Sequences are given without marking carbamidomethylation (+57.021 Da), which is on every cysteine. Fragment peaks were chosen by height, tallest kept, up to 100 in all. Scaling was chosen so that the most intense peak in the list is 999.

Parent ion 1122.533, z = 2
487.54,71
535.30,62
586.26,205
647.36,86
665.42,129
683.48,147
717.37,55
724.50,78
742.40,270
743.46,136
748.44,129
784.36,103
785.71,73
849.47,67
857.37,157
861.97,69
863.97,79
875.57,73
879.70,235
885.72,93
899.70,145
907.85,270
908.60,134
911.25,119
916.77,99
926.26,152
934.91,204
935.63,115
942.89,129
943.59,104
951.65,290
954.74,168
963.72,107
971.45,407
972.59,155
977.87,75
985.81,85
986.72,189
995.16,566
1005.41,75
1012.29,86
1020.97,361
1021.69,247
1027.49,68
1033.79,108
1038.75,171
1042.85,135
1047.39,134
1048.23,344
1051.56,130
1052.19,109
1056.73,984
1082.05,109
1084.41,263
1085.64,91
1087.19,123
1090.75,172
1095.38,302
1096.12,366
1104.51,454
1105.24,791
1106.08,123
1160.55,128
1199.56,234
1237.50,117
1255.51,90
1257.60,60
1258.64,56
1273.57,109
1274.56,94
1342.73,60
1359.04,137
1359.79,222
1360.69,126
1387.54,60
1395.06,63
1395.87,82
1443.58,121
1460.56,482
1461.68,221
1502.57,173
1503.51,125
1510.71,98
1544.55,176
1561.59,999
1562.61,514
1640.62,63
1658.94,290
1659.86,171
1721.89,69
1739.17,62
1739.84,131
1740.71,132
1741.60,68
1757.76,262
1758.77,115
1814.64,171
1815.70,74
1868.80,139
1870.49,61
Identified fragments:
  586.26 y6
  665.42 b8-18
  683.48 b8
  724.50 y7-18
  742.40 y7
  743.46 y7 isotope
  784.36 b9
  857.37 y8
  951.65 y18^2+
  971.45 y9
  972.59 y9 isotope
  995.16 y19^2+
  1020.97 b20^2+
  1027.49 b11-18
  1051.56 y20^2+
  1056.73 b21^2+
  1084.41 y10
  1087.19 y21^2+
  1160.55 b12
  1199.56 y11
  1255.51 b13-18
  1273.57 b13
  1274.56 b13 isotope
  1387.54 b14
  1443.58 y13-17
  1460.56 y13
  1461.68 y13 isotope
  1502.57 b15
  1503.51 b15 isotope
  1561.59 y14
  1562.61 y14 isotope
  1640.62 b16-18
  1739.84 y16-18
  1740.71 y16-18 isotope
  1757.76 y16
  1758.77 y16 isotope
  1868.80 b18
Sequence: AALSSGPVTTCDINDRPLGDAN
Reliability: 99%
Explained intensity: 49%
Bond coverage: 16 of 21
Observed mass: 2243.051 Da
Specificity: one end was not made by the enzyme
Residues whose order the peaks leave open: S5-G6, P7-V8, T10-C11, P17-L18, G19-D20

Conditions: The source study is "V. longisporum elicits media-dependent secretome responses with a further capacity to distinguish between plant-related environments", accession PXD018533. The sample derives from Verticillium longisporum. Recorded for this sample: strain: Vl43; material: culture supernatant (exoproteome); medium: simulated xylem medium; time: 4 days in test medium after 4 days pre-culture. The digestion used trypsin. MS instrument: LTQ Orbitrap Velos | fragmentation: CID. MS2 resolution: low (0.5 m/z tolerance).